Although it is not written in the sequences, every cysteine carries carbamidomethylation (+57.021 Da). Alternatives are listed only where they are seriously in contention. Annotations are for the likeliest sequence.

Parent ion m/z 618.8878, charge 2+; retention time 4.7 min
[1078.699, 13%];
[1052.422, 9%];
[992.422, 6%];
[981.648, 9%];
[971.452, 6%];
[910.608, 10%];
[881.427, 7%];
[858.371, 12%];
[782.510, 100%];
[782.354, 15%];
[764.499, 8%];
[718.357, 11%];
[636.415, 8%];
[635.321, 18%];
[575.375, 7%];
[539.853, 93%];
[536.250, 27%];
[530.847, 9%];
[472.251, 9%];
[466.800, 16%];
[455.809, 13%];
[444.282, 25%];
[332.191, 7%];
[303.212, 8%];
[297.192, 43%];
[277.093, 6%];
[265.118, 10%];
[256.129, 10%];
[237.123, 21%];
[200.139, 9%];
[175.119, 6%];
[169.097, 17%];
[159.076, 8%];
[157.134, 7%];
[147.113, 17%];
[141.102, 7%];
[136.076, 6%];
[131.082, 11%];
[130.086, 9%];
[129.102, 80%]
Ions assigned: 147.113 [y1] | 444.282 [y4] | 782.510 [y7] | 910.608 [y8] | 455.809 [y8^2+] | 981.648 [y9] | 1078.699 [y10] | 539.853 [y10^2+] | 575.375 [y11^2+] | 159.076 [b2] | 256.129 [b3] | 129.102 [y1-H2O] | 130.086 [y1-NH3] | 764.499 [y7-H2O] | 530.847 [y10-H2O^2+] | 131.082 [a2] | 141.102 [internal-AP-CO] | 169.097 [internal-AP] | 200.139 [internal-AK] | 297.192 [internal-PAK]
Candidate: SAPAKPLKPTVK - 0.99
Molecular formula: C57H101N15O15 | Precursor mass error: +0.7 ppm | Matched intensity: 70% | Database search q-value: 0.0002 | Observed mass: 1235.761 Da | Order not shown by the fragments: P6-K8, P9-V11

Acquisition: Digestion was done with trypsin. Which fragmentation method? HCD.